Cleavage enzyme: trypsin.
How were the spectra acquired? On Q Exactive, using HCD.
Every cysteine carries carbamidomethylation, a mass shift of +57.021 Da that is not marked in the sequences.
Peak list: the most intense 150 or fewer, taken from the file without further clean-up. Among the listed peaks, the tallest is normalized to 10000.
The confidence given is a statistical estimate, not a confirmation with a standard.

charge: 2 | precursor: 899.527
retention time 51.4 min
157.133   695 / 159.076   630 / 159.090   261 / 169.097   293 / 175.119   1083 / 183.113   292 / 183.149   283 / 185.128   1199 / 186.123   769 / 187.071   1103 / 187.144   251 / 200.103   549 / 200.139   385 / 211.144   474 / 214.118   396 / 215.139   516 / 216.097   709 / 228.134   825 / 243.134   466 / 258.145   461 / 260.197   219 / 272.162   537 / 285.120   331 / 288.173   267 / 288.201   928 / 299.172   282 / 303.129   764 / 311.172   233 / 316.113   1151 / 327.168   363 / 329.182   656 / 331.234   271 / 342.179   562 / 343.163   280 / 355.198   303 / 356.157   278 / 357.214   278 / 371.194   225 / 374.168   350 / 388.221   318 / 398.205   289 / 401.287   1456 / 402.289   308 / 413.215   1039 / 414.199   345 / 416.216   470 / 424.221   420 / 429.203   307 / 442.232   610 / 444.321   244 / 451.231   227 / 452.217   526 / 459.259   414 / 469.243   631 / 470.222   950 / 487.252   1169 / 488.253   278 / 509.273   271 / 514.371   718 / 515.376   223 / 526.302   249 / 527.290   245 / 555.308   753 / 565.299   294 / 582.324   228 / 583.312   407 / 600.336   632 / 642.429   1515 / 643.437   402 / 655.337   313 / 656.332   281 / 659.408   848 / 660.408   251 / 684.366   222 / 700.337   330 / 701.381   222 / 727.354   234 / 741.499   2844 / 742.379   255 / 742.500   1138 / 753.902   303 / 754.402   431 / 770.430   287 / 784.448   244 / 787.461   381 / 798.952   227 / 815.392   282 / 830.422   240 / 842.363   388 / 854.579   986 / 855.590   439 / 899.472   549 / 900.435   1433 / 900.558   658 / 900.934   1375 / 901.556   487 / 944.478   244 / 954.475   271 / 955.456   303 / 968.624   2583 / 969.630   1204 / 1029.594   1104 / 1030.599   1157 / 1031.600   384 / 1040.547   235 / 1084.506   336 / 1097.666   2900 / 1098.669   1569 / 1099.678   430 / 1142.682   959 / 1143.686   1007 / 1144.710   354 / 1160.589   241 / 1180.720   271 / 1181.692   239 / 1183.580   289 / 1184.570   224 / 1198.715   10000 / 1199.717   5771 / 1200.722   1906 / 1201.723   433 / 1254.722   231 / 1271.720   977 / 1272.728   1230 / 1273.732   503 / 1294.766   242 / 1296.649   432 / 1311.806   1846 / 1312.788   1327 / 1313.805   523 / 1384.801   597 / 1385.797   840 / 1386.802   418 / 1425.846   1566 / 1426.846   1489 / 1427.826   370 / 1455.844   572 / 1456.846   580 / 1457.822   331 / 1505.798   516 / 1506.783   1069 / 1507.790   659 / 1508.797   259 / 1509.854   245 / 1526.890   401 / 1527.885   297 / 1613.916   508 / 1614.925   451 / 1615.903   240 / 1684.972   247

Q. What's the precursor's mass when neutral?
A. Neutral mass = 2 × (m/z − 1.00728) = 1797.039 Da.

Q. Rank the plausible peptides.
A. IASTNITENIVQILLR (high)

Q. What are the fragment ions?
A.
157.133 a2
159.076 int. AS
175.119 y1
185.128 b2
187.144 int. IT-CO
200.139 int. NI-CO
215.139 int. IT
216.097 int. TN
228.134 int. NI
272.162 b3
285.120 int. STN-H2O
288.201 y2
303.129 int. STN
311.172 int. TNI-H2O
329.182 int. TNI
355.198 b4-H2O
374.168 int. ASTN
401.287 y3
402.289 y3 isotope
416.216 int. STNI
459.259 a5
469.243 b5-H2O
470.222 b5-NH3
487.252 b5
488.253 b5 isotope
514.371 y4
515.376 y4 isotope
582.324 b6-H2O
583.312 b6-NH3
600.336 b6
642.429 y5
643.437 y5 isotope
701.381 b7
741.499 y6
742.500 y6 isotope
798.952 y14-NH3 2+
830.422 b8
854.579 y7
855.590 y7 isotope
944.478 b9
968.624 y8
969.630 y8 isotope
1097.666 y9
1098.669 y9 isotope
1099.678 y9 2nd isotope
1181.692 y10-NH3
1198.715 y10
1199.717 y10 isotope
1200.722 y10 2nd isotope
1201.723 y10 3rd isotope
1294.766 y11-NH3
1311.806 y11
1425.846 y12
1426.846 y12 isotope
1509.854 y13-NH3
1526.890 y13
1527.885 y13 isotope
1613.916 y14
1614.925 y14 isotope
1684.972 y15
Another precursor seems to contribute: NVQALEIELQSQLALK/2 at m/z 899.01, with b2 214.118, y2 260.197, y3 331.234, b3 342.179, b4 413.215, y4 444.321, b5 526.302, b6 655.337, y6 659.408, y7 787.461, y9 1029.594, y10 1142.682, y11 1271.720, y12 1384.801, y13 1455.844